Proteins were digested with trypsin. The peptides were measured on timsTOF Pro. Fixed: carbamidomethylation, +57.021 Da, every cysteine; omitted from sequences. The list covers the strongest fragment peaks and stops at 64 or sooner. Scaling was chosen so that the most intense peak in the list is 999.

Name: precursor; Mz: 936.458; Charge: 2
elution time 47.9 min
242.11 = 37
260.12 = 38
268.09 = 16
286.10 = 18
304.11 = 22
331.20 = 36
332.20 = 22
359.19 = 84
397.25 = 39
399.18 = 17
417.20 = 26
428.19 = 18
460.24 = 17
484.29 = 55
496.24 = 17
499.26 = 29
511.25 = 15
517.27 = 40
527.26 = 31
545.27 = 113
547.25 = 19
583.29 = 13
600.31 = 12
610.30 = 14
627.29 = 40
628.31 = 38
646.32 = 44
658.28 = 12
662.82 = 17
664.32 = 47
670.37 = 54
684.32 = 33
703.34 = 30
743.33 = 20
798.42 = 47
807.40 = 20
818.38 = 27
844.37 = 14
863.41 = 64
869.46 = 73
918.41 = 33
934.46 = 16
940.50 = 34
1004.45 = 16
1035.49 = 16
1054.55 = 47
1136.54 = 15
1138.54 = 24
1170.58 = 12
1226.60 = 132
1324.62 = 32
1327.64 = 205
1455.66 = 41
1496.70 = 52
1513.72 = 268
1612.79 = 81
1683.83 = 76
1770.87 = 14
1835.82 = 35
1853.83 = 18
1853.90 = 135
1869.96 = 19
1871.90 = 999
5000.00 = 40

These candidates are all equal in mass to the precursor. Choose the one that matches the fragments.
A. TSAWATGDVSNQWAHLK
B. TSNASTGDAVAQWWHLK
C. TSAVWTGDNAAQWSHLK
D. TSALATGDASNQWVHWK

The peptide is TSAVWTGDNAAQWSHLK (C). Ion matches (b and y): 6 for A, 4 for B, 21 for C and 7 for D.

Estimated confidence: 99%
Ion assignments: parent 1871.90; y13 1513.72; y12 1327.64; y11 1226.60; b5 545.27; b4 359.19; y14 1612.79; y15 1683.83; y7 869.46; b16^2+ 863.41; y4 484.29; y5 670.37; y13-NH3 1496.70; y12^2+ 664.32; y9 1054.55; y6 798.42; b6 646.32; a5 517.27; y3 397.25; b3 260.12; b6-H2O 628.31; b3-H2O 242.11; a4 331.20; y8 940.50; b5-H2O 527.26; b7 703.34; b8 818.38; y16 1770.87
Probable co-eluting peptide: DSTIMSTTTAHVMYDAK, 2+, precursor 936.43. Ions: b3 304.11; b4 417.20; y4 496.24; y9 1035.49; y10 1136.54; y12 1324.62; y13 1455.66